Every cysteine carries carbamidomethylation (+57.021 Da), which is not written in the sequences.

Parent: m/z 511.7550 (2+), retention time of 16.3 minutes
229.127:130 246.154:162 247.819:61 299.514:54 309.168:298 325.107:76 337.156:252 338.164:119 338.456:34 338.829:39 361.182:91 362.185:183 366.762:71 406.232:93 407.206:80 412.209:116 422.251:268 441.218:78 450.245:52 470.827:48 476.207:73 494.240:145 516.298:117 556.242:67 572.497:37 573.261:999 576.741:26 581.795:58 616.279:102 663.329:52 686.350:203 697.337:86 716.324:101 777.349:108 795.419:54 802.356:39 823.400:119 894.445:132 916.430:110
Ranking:
1) AGAHLPDDAR (confident)
Calculated monoisotopic mass: 1021.4941 Da | Cleavages seen: 7 of 9 | From protein: Acetyltransferase (CCNA_01053, A0A0H3C773) | Order not shown by the fragments: A1-G2, A9-R10
Explained peaks:
  229.127 y_2-NH3
  246.154 y_2
  309.168 a_4
  337.156 b_4
  361.182 y_3
  412.209 y_7 2+
  422.251 a_5
  450.245 b_5
  476.207 y_4
  556.242 y_5-NH3
  573.261 y_5
  686.350 y_6
  777.349 b_8
  823.400 y_7
  894.445 y_8

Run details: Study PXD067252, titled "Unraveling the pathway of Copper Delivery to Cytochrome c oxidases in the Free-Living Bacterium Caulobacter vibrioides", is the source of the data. Sample source (organism): Caulobacter vibrioides NA1000. Conditions of this sample: strain: NA1000; material: whole cells. enzyme=trypsin. Acquisition was done on timsTOF Pro.